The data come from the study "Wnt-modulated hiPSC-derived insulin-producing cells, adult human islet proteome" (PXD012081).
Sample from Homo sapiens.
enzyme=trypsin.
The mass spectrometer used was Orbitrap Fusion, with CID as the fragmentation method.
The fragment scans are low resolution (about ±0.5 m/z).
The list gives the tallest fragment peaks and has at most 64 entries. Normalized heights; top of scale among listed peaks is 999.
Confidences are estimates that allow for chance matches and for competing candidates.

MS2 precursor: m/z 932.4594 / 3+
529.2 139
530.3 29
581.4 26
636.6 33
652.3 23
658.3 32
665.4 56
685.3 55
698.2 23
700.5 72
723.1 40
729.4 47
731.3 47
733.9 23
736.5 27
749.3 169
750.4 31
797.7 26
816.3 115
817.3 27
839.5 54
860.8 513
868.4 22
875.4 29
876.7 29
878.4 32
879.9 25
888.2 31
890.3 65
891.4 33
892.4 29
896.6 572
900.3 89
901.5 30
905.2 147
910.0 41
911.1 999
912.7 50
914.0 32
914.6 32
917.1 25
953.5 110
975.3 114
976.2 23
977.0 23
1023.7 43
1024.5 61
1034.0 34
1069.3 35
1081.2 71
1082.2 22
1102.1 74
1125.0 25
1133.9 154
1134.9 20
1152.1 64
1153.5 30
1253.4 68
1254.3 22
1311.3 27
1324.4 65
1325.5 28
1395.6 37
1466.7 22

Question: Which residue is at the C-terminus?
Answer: R = arginine.

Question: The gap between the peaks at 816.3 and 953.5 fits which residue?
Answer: Gap of 137.2 observed, consistent with residue mass 137.1 for histidine (H).

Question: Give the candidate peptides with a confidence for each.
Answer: (tmt)-M(ox)ATSIPEPEGAAAATAQHSAEPWAR
Reliability: 0.99

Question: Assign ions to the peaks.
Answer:
- 529.2: y4
- 530.3: y4 M+1
- 658.3: y5
- 698.2: y13++
- 731.3: b5-H2O
- 733.9: y14++
- 749.3: b5
- 750.4: b5 M+1
- 797.7: y16++
- 816.3: y7
- 817.3: y7 M+1
- 911.1: y18++
- 953.5: y8
- 975.3: b7 or y19++
- 1034.0: b19++
- 1133.9: b21++
- 1253.4: y11
- 1254.3: y11 M+1
- 1324.4: y12
- 1325.5: y12 M+1
- 1395.6: y13

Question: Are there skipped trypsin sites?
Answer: Zero.

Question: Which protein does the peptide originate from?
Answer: Melanoma-associated antigen D4 (MAGED4, Q96JG8), residues 316 to 340.

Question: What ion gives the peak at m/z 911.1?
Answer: That peak, m/z 911.1, is y18++: the last 18 residues (PEGAAAATAQHSAEPWAR), charge 2+.